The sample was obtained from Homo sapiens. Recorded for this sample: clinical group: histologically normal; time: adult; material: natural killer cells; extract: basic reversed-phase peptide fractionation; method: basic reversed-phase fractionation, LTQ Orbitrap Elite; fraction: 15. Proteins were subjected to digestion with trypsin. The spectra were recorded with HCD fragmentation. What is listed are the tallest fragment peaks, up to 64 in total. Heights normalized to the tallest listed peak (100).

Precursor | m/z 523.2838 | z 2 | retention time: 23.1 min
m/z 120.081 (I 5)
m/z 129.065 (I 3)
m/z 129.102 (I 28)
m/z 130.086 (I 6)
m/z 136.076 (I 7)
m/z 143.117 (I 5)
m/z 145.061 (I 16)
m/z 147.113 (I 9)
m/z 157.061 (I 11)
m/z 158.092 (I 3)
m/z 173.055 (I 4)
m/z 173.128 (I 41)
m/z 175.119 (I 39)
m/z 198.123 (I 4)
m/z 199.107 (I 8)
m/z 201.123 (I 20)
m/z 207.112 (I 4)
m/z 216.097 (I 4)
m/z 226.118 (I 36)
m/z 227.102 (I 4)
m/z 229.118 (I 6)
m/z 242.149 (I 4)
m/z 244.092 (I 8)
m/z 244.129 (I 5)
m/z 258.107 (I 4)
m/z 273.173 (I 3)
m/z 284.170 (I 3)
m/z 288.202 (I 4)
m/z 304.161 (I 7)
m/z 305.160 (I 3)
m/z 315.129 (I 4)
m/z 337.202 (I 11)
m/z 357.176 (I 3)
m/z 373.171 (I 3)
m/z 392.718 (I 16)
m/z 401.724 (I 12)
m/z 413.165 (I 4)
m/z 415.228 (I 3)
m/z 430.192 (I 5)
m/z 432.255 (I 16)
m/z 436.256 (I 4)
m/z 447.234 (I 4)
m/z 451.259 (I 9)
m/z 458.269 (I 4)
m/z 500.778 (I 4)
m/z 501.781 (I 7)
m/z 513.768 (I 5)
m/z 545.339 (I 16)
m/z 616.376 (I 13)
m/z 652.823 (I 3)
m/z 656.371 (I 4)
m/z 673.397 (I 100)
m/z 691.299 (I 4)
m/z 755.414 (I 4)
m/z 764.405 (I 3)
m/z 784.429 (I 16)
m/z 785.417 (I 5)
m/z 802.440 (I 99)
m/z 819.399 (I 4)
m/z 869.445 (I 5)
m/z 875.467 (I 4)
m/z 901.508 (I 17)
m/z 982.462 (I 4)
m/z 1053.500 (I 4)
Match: [Carbamyl]-TVEGALKER
Assignment confidence: secure, 99%
Chemical formula: C43H76N14O16; Calculated mass: 1044.5564 Da; Precursor error: -3.2 ppm; Matched intensity: 69%; From protein: MICOS complex subunit MIC60 (IMMT, Q16891); Neutral mass: 1044.553 Da; Residues whose order the peaks leave open: none
What each peak is: 129.07: GA internal, 145.06: b1, 158.09: y1-NH3, 175.12: y1, 201.12: VE-CO internal, 226.12: b2-H2O, 229.12: VE internal, 242.15: GAL internal, 244.13: b2, 258.11: EGA internal, 273.17: y4++, 304.16: y2, 337.20: y6++, 357.18: VEGA internal, 373.17: b3, 392.72: y7-H2O++, 401.72: y7++, 415.23: y3-NH3, 430.19: b4, 432.26: y3, 451.26: y8++, 545.34: y4, 616.38: y5, 656.37: y6-NH3, 673.40: y6, 784.43: y7-H2O, 785.42: y7-NH3, 802.44: y7, 901.51: y8